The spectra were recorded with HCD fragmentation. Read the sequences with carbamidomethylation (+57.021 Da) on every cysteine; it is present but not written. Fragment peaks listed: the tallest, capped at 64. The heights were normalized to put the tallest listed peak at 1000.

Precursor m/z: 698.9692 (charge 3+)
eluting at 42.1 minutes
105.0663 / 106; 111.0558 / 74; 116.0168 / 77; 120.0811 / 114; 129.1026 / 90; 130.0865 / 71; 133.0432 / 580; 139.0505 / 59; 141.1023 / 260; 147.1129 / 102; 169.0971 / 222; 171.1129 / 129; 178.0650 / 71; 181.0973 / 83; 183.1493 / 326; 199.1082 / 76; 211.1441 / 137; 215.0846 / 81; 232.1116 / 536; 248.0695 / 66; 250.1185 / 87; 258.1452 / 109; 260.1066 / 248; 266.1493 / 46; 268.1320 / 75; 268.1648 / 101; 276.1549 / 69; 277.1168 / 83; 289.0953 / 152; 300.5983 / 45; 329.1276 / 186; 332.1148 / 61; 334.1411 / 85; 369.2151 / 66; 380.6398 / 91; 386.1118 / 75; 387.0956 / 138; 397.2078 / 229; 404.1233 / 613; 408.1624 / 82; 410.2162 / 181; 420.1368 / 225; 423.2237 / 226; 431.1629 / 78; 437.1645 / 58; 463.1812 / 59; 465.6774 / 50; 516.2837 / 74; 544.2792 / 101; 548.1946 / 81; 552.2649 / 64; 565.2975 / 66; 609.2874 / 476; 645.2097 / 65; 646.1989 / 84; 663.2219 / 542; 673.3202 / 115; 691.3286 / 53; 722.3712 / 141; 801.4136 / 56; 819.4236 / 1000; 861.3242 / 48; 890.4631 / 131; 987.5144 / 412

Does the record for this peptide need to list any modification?
No reportable modification.

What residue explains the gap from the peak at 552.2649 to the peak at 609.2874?
Difference 57.0225, in line with glycine (G) (residue mass 57.0215).

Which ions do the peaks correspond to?
819.4236 y7, 404.1233 internal CQD, 133.0432 a1, 663.2219 b5, 232.1116 a2, 609.2874 y5, 987.5144 y9, 183.1493 internal PI-28, 141.1023 internal PA-28, 260.1066 b2, 397.2078 internal PIGE, 423.2237 y3, 420.1368 b3, 169.0971 internal PA, 329.1276 internal CPA, 410.2162 y7(2+), 289.0953 internal CQ, 722.3712 y6, 211.1441 internal PI, 890.4631 y8, 171.1129 internal IG, 673.3202 internal PIGEFE, 120.0811 imm. F, 258.1452 y2-18, 147.1129 y1, 268.1648 internal PIG, 544.2792 internal PIGEF, 129.1026 y1-18, 334.1411 internal GEF, 646.1989 b5-17, 181.0973 internal PT-18, 277.1168 internal EF, 548.1946 b4, 199.1082 internal PT, 130.0865 y1-17, 276.1549 y2, 565.2975 internal PAPIGE, 248.0695 internal SC, 645.2097 b5-18, 552.2649 y4, 463.1812 internal GEFE, 801.4136 y7-18, 861.3242 b7, 266.1493 internal PAP

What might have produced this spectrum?
CVCQDPTSCPAPIGEFEK, 99%

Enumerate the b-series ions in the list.
b2, b3, b4, b5 and b7.